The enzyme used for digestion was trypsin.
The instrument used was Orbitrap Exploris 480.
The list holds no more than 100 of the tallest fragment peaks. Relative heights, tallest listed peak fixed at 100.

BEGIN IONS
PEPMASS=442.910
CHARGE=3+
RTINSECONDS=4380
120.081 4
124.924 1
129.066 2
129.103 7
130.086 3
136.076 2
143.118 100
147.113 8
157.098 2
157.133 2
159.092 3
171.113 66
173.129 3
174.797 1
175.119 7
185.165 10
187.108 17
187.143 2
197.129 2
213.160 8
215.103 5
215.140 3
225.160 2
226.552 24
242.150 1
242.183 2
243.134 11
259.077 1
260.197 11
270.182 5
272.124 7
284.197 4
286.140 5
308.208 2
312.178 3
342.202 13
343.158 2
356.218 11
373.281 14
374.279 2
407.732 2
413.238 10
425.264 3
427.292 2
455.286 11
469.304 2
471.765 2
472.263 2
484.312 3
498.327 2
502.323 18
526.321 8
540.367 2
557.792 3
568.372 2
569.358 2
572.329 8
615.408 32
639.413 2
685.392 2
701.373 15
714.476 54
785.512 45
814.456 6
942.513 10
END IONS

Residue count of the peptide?
12 amino acid residues.

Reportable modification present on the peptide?
The answer is no.

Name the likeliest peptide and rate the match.
GLDVGAIEFIHR
Chance of being right: 99%

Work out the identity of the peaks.
y1 +R: 175.119
y2 +H: 312.178
y3 +I: 425.264
y4 +F: 572.329
y5 +E: 701.373
y6 +I: 814.456
y6^2: 407.732
y8 +GA: 942.513
y8^2: 471.765
b2 +GL: 171.113
b3 +D: 286.140
a2: 143.118
GAI internal: 242.150
DVG internal: 272.124
DVGA internal: 343.158
immonium F: 120.081
y8^2 M+1: 472.263
Likely co-fragmented peptide: VAVIELLK (2+, m/z 442.79): y1 147.113, y2 260.197, b3 270.182, y3 373.281, y4 502.323, y5 615.408, y6 714.476, y7 785.512